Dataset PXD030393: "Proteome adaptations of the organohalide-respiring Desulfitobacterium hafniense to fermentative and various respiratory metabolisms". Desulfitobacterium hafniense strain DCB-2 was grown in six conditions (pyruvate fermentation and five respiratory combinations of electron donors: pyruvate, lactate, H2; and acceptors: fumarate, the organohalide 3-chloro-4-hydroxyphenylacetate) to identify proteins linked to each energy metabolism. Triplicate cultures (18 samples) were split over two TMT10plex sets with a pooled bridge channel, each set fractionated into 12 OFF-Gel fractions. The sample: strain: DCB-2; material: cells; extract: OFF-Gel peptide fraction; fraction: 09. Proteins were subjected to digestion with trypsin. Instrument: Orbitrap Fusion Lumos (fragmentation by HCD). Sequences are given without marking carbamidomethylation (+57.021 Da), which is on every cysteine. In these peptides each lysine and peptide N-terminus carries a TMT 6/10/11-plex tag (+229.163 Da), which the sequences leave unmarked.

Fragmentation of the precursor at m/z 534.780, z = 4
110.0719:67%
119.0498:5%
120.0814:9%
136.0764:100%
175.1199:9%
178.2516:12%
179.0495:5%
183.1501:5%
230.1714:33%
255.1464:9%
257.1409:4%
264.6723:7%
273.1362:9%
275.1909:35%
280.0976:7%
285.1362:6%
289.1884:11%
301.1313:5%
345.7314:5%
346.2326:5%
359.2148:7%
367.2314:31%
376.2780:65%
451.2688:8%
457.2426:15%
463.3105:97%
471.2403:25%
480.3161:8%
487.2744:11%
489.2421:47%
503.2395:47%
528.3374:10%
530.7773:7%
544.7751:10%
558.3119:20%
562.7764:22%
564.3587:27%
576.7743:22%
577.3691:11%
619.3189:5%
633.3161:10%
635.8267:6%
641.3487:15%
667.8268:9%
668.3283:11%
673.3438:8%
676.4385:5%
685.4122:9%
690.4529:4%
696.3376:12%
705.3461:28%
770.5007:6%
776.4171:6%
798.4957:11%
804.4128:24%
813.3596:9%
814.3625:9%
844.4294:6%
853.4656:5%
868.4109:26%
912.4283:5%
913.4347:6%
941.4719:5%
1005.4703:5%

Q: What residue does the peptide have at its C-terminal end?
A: K (lysine).

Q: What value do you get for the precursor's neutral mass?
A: Neutral mass: 2135.091 Da; formula: (m/z − 1.00728) × 4.

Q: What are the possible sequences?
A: EQAM[Oxidation]YHFLSGYTSK, near certain, 99%

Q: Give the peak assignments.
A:
  136.0764 immonium Y
  463.3105 y2
  110.0719 immonium H
  376.2780 y1
  503.2395 b6²⁺
  230.1714 tag ion
  705.3461 b4
  564.3587 y3
  868.4109 b5
  804.4128 b5-CH4SO
  576.7743 b7²⁺
  558.3119 b3
  641.3487 b4-CH4SO
  696.3376 b10-H2O²⁺
  487.2744 b2
  668.3283 b9-H2O²⁺+i
  633.3161 b8²⁺
  120.0814 immonium F
  667.8268 b9-H2O²⁺
  273.1362 YH-CO internal
  359.2148 b1
  285.1362 HF internal
  1005.4703 b6
  853.4656 y6-H2O
  941.4719 b6-CH4SO
  301.1313 YH internal
  257.1409 HF-CO internal

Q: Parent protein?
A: Phosphoenolpyruvate carboxykinase (ATP) (pckA, B8FZX0), residues 348 to 361.

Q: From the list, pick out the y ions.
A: y1, y2 and y3.

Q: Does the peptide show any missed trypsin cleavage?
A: No missed cleavages.